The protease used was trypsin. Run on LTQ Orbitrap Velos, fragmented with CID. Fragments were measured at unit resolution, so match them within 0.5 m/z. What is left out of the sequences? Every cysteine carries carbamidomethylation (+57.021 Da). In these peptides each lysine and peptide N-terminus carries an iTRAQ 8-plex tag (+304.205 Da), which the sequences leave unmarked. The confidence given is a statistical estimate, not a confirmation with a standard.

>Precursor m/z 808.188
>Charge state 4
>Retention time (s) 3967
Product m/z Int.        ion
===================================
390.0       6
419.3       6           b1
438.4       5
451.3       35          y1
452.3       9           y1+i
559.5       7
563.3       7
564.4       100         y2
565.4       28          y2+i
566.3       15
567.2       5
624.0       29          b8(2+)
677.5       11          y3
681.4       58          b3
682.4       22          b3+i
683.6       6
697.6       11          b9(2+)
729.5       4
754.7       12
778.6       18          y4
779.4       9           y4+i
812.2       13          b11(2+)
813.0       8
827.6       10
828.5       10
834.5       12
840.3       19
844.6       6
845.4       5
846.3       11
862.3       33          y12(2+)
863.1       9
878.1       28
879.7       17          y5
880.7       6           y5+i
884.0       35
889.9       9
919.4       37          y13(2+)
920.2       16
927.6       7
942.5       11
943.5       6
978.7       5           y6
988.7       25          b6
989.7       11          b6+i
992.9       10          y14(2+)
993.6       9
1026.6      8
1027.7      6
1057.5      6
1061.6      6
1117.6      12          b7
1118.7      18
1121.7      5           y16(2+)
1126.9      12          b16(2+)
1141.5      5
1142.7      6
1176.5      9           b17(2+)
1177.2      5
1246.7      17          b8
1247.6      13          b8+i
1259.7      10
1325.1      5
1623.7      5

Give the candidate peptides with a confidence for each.
* NFDPPIEEFNDPYQQLVTTLIK [99%]

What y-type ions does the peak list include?
y1, y2, y3, y4, y5, y6, y12, y13, y14 and y16.

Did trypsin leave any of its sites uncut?
None present.